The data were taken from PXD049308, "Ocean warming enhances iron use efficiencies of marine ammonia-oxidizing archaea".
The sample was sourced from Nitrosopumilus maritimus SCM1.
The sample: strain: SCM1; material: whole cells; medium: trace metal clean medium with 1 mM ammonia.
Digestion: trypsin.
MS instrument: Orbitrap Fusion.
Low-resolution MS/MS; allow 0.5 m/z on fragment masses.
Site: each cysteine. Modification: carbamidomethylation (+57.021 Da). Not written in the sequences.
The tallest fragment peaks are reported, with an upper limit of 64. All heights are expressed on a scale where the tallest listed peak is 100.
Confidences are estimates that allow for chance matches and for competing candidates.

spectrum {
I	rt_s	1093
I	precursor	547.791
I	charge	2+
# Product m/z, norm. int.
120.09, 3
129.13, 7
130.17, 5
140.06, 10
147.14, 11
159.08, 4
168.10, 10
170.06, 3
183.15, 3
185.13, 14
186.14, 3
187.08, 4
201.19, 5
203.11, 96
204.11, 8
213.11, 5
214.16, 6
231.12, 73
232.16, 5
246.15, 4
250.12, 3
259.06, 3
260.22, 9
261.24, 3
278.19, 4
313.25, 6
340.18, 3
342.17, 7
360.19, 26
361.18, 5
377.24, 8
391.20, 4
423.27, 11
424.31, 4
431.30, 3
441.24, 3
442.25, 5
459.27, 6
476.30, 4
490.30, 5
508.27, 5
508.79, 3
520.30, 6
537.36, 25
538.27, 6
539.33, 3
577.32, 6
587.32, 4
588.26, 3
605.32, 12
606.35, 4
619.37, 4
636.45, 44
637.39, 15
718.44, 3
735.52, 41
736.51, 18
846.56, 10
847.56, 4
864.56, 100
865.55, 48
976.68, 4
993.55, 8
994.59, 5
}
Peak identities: y1 147.14 | y2 260.22 | y3 423.27 | y4 537.36 | y5 636.45 | y6 735.52 | y7 864.56 | y8 993.55 | b2 231.12 | b3 360.19 | b4 459.27 | y1-H2O 129.13 | y4-NH3 520.30 | y5-NH3 619.37 | y6-NH3 718.44 | y7-H2O 846.56 | b2-H2O 213.11 | b3-H2O 342.17 | b4-H2O 441.24 | a2 203.11 | a4 431.30 | b3 M+1 361.18 | y3 M+1 424.31 | y4 M+1 538.27 | y5 M+1 637.39 | y6 M+1 736.51 | y7 M+1 865.55 | y8 M+1 994.59
Ranking: {"TEEVVNYIK": "firm"}
Matched intensity: 77%; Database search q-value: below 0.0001; From protein: Prephenate dehydrogenase (Nmar_0545, A9A228); Location: 247-255; Organism: Nitrosopumilus maritimus; Residues whose order the peaks leave open: none